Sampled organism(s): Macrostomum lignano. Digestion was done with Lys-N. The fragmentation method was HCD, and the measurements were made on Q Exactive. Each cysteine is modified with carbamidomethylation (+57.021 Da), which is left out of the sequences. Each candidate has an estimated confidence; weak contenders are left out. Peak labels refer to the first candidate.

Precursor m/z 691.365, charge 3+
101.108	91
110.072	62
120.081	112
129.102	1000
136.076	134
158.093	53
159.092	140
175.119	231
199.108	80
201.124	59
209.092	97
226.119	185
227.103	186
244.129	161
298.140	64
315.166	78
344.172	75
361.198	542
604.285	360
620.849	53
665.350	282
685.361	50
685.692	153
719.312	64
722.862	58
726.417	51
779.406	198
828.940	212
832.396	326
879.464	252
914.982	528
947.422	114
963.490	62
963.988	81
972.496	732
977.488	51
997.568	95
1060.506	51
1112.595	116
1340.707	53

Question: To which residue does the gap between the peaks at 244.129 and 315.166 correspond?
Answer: The gap is 71.037, which matches alanine (A), residue mass 71.037.

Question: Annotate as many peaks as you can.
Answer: 175.12 is y1 +R, 361.20 is y2 +W, 604.29 is y4 +NE, 719.31 is y5 +D, 832.40 is y6 +L, 947.42 is y7 +D, 1060.51 is y8 +I, 665.35 is y10^2+ +RI, 722.86 is y11^2+ +D, 779.41 is y12^2+ +I, 828.94 is y13^2+ +V, 879.46 is y14^2+ +T, 914.98 is y15^2+ +A, 972.50 is y16^2+ +D, 244.13 is b2 +KD, 315.17 is b3 +A, 620.85 is b11^2+, 158.09 is y1-NH3, 344.17 is y2-NH3, 963.49 is y16-H2O^2+, 963.99 is y16-NH3^2+, 226.12 is b2-H2O, 227.10 is b2-NH3, 298.14 is b3-NH3, 101.11 is a1, 685.36 is p-H2O^3+, 685.69 is p-NH3^3+, 201.12 is internal TV, 159.09 is imm(W)

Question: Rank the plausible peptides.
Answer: KDATVIDRIIDLDNEWR
Estimated probability: 99%

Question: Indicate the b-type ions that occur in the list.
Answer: b2, b3 and b11.

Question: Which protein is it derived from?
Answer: serine--tRNA ligase (A0A1I8HN19), residues 28 to 44 (other genes whose proteins hold it: 2).

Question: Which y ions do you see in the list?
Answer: y1, y2, y4, y5, y6, y7, y8, y10, y11, y12, y13, y14, y15 and y16.